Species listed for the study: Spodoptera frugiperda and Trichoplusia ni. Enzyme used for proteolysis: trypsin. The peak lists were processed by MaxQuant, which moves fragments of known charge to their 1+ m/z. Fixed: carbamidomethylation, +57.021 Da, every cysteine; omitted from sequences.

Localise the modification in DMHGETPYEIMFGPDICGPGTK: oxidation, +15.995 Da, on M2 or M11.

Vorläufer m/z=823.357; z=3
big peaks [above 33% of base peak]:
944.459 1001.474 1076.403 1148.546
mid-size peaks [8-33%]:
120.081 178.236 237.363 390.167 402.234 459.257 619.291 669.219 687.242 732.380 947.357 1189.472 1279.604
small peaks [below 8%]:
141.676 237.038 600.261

b(6) at 687.242, b(9) at 1076.403 and b(10) at 1189.472 can be matched with the modification on M2, but not with it on M11. The site of modification is M2; the peptide is DM[Oxidation]HGETPYEIMFGPDICGPGTK.

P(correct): 0.99
Fragment matches:
| m/z | ion |
|---|---|
| 1076.40 | b(9) |
| 1001.47 | y(10) |
| 944.46 | y(9) |
| 1148.55 | y(11) |
| 687.24 | b(6) |
| 459.26 | y(5) |
| 732.38 | y(7) |
| 1189.47 | b(10) |
| 619.29 | y(6) |
| 669.22 | b(6)-H2O |
| 947.36 | b(8) |
| 390.17 | internal-PYE |
| 402.23 | y(4) |
| 1279.60 | y(12) |
| 120.08 | F immonium |